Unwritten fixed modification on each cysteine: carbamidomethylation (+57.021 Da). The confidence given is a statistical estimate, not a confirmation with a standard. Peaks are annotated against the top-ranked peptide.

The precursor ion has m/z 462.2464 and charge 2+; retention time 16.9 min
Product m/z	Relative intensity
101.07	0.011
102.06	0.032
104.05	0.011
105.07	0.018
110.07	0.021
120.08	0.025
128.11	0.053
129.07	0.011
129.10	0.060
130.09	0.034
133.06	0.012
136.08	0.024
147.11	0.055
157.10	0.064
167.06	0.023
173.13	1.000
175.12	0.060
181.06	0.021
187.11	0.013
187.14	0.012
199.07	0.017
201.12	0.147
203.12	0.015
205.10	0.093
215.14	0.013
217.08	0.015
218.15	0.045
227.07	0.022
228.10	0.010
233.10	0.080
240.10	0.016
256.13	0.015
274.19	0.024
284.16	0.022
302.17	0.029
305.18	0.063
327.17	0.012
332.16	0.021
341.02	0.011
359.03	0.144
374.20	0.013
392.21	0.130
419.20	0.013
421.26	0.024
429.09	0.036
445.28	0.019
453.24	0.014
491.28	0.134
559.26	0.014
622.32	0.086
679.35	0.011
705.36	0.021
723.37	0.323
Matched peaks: imm(M) = 104.05 | y1-H2O = 129.10 | y1-NH3 = 130.09 | y1 = 147.11 | a2 = 173.13 | int(VS) = 187.11 | int(IT-CO) = 187.14 | b2 = 201.12 | int(TM-CO) = 205.10 | int(IT) = 215.14 | y2 = 218.15 | int(TM) = 233.10 | b3-H2O = 284.16 | b3 = 302.17 | y3 = 305.18 | int(TMV) = 332.16 | y4-H2O = 374.20 | y4 = 392.21 | p-H2O++ = 453.24 | y5 = 491.28 | y6 = 622.32 | y7-H2O = 705.36 | y7 = 723.37
Sequences that fit:
  SITMVSSAK (almost certain, 99%)
Chemical formula: C38H70N10O14S
Calculated mass: 922.4794 Da
Error: -1.2 ppm
Neutral mass: 922.478 Da
Peptide ends: one end was not made by the enzyme
Residues whose order the peaks leave open: S1-I2

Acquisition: The digestion used trypsin. Precursors were fragmented using HCD; instrument: Q Exactive HF.